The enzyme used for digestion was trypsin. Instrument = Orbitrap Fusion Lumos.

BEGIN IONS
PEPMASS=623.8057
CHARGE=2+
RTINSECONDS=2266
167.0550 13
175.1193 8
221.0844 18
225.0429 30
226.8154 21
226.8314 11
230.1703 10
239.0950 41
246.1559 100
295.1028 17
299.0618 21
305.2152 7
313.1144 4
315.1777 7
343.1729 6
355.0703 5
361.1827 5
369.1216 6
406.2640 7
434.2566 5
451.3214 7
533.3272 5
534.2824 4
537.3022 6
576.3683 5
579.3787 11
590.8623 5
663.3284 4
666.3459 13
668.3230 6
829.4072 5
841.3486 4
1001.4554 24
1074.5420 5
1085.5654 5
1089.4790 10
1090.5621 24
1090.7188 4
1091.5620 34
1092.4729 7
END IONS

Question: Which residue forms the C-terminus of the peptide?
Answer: It is arginine (R).

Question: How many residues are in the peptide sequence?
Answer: 8 residues in total.

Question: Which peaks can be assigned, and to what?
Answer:
- y1, 175.1193
- y2, 246.1559
- tag ion, 305.2152
- y3-18, 343.1729
- y3, 361.1827
- b1, 406.2640
- b2, 537.3022
- b3, 666.3459
- b4, 829.4072
- y7, 841.3486
- b6, 1001.4554

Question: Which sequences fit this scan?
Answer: (+304.21)-TMEYGN(+0.98)AR
Est. probability: 0.99